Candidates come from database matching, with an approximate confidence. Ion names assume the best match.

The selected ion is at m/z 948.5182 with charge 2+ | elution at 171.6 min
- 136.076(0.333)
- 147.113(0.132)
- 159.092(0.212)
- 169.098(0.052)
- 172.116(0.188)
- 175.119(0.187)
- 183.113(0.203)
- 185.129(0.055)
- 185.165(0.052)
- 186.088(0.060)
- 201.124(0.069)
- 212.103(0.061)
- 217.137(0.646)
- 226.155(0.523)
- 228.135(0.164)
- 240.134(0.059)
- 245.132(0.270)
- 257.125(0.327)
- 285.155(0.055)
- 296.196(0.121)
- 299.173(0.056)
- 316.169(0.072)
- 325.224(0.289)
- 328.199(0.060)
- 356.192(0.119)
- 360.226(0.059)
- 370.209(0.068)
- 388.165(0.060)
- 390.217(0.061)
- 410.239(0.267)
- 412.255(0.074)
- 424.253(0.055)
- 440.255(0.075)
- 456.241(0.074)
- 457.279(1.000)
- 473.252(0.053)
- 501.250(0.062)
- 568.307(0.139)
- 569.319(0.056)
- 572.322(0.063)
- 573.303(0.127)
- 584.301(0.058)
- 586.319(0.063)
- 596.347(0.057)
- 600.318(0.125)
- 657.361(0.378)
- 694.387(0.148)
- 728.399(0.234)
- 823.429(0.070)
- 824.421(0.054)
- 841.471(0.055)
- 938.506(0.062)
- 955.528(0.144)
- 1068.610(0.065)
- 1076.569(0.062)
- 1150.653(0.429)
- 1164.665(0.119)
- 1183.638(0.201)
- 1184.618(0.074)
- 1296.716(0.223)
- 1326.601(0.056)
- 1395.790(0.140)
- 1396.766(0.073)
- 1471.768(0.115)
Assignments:
y_3: 360.226
y_4: 457.279
y_5: 586.319
y_6: 657.361
y_7: 728.399
y_8: 841.471
y_9: 955.528
y_10: 1068.610
y_11: 1183.638
y_12: 1296.716
y_13: 1395.790
b_2: 245.132
b_3: 316.169
b_5: 501.250
b_6: 600.318
y_4-NH3: 440.255
y_5-H2O: 568.307
y_9-NH3: 938.506
a_2: 217.137
a_5: 473.252
a_6: 572.322
internal IA: 185.129
internal GQ: 186.088
internal PK: 226.155
internal QV: 228.135
internal AGQ: 257.125
internal GQV: 285.155
internal NLA: 299.173
internal PKV: 325.224
internal AGQV: 356.192
internal IAGQ: 370.209
internal INLA: 412.255
Putative IDs:
1) MIAGQVLDINLAAEPKVN (secure)
Modified residues: none | Chemical formula: C83H142N22O26S | Calculated mass: 1895.0186 Da | Explained intensity: 61% | Cleavages seen: 13 of 17 | Protein: Heterogeneous nuclear ribonucleoproteins C1/C2 (HNRNPC, P07910) | Location: 74-91 | Species: Homo sapiens | Observed mass: 1895.022 Da | Residues whose order the peaks leave open: M1-I2, G4-Q5, K16-N18

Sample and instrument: The biological material was derived from Homo sapiens. The sample: material: colon mucosa biopsy (sigmoid); clinical group: ulcerative colitis (non-inflamed tissue); method: nanoLC C18, Q Exactive Plus, positive DDA, label-free. Fragmentation = HCD.